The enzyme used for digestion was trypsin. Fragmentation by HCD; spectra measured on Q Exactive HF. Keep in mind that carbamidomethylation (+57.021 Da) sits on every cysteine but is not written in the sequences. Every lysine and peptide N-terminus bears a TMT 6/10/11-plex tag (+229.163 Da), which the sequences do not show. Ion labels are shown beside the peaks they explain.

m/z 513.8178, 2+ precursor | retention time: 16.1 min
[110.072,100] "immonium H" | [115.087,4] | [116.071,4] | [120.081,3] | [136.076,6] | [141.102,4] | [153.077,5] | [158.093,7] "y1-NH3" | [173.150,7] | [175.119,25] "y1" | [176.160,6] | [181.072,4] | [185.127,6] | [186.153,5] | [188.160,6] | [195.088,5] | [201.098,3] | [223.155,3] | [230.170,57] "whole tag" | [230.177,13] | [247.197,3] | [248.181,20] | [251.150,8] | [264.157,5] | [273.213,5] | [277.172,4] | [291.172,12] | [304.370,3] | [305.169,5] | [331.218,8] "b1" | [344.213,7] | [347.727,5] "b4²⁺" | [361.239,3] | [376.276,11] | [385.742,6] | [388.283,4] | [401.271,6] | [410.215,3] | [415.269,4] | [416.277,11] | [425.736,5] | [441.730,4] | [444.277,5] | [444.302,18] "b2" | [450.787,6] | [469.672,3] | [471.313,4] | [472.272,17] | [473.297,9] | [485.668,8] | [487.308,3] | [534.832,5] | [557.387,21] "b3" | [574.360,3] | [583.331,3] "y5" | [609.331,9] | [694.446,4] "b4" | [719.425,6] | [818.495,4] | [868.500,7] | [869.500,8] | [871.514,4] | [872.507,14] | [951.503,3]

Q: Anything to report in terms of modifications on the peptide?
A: No reportable modification.

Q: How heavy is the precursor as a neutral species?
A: A neutral mass of 1025.621 Da follows from (m/z − 1.00728) × 2.

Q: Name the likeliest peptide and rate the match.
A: TLLHGTR [good]

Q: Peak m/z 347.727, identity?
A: The peak at m/z 347.727 is assigned to b4²⁺, which represents the first 4 residues (TLLH), charge 2+.

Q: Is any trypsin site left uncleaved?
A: No missed sites.

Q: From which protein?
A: E3 ubiquitin-protein ligase BRE1A (RNF20, Q5VTR2), residues 407 to 413.